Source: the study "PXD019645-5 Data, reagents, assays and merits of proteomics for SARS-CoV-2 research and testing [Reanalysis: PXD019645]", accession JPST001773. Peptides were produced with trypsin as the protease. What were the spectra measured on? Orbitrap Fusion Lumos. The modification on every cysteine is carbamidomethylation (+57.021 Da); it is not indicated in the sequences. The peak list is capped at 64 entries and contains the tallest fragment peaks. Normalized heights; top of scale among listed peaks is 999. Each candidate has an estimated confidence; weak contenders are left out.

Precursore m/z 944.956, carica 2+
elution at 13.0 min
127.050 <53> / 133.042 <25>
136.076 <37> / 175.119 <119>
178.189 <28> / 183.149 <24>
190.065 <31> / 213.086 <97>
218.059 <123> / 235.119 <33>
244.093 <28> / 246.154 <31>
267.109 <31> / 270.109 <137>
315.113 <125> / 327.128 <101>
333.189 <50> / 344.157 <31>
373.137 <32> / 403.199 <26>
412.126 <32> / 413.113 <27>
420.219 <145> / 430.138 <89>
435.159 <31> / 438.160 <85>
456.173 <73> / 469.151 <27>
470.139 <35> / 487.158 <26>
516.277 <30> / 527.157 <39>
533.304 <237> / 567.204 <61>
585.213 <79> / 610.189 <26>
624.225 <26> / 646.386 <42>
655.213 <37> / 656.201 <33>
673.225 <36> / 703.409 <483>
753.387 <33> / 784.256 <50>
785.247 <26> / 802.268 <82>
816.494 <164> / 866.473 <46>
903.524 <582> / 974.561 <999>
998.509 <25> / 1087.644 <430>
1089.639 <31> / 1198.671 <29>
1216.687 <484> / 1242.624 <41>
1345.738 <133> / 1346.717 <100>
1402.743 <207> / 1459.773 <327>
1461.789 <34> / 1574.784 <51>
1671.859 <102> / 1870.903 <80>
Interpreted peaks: 175.119 -> y1 +R, 246.154 -> y2 +A, 333.189 -> y3 +S, 420.219 -> y4 +S, 533.304 -> y5 +L, 646.386 -> y6 +I, 703.409 -> y7 +G, 816.494 -> y8 +I, 903.524 -> y9 +S, 974.561 -> y10 +A, 1087.644 -> y11 +I, 1216.687 -> y12 +E, 1345.738 -> y13 +E, 1402.743 -> y14 +G, 1459.773 -> y15 +G, 1671.859 -> y17 +PD, 218.059 -> b2 +CG, 315.113 -> b3 +P, 430.138 -> b4 +D, 487.158 -> b5 +G, 673.225 -> b7 +GE, 802.268 -> b8 +E, 516.277 -> y5-NH3, 1198.671 -> y12-H2O, 412.126 -> b4-H2O, 469.151 -> b5-H2O, 655.213 -> b7-H2O, 784.256 -> b8-H2O, 133.042 -> a1, 190.065 -> a2, 213.086 -> int(PD), 244.093 -> int(GGE), 270.109 -> int(GPD), 327.128 -> int(GPDG), 373.137 -> int(GGEE), 456.173 -> int(PDGGE), 585.213 -> int(PDGGEE)
Suggested sequence: CGPDGGEEIASIGILSSAR
Estimated confidence: 99%
Elemental formula: C77H129N23O30S | Intensity explained: 84% | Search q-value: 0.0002 | Residues the ladder does not order: C1-G2